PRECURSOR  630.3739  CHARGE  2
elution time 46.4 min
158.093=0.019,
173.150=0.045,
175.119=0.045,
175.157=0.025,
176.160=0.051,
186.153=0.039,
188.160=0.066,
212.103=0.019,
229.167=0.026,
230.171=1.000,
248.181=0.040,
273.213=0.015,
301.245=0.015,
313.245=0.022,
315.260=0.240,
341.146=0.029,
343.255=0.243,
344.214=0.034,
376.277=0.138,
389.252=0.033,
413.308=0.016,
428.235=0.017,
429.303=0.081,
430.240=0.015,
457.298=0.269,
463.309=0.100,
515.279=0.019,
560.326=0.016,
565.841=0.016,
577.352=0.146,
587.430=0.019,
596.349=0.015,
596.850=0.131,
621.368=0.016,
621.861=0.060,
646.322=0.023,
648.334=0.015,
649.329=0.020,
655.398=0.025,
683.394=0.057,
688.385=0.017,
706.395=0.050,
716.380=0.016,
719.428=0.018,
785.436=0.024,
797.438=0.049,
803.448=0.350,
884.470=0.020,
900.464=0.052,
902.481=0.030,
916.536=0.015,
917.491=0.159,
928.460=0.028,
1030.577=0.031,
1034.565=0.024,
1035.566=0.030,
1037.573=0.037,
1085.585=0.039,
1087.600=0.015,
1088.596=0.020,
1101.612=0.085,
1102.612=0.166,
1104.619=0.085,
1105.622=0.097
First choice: (tmt)-INPENSK(tmt) 99%
Molecular formula: C49[13C]8H96N12[15N]2O17
Precursor error: +3.6 ppm
Intensity explained: 68%
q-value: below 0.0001
Protein: Nuclear migration protein nudC (Nudc, O35685)
Location: 270-276
Precursor neutral mass: 1258.733 Da
Order taken from the database: none
Explained peaks:
* 212.10 = internal-NP
* 230.17 = cleaved tag
* 315.26 = a1
* 341.15 = internal-NPE
* 343.26 = b1
* 376.28 = y1
* 429.30 = a2
* 457.30 = b2
* 463.31 = y2
* 560.33 = y3-NH3
* 577.35 = y3
* 621.37 = precursor-H2O^2+
* 621.86 = precursor-NH3^2+
* 655.40 = a4
* 683.39 = b4
* 688.39 = y4-H2O
* 706.40 = y4
* 785.44 = y5-H2O
* 797.44 = b5
* 803.45 = y5
* 884.47 = b6
* 900.46 = y6-NH3
* 917.49 = y6

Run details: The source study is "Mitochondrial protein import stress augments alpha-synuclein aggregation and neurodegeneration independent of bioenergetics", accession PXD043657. organism=Mus musculus. Sample conditions: material: spinal cord, Triton X-100 insoluble fraction; extract: 0.5% Triton X-100 insoluble fraction. Digestion was done with trypsin. MS instrument: Orbitrap Fusion Lumos.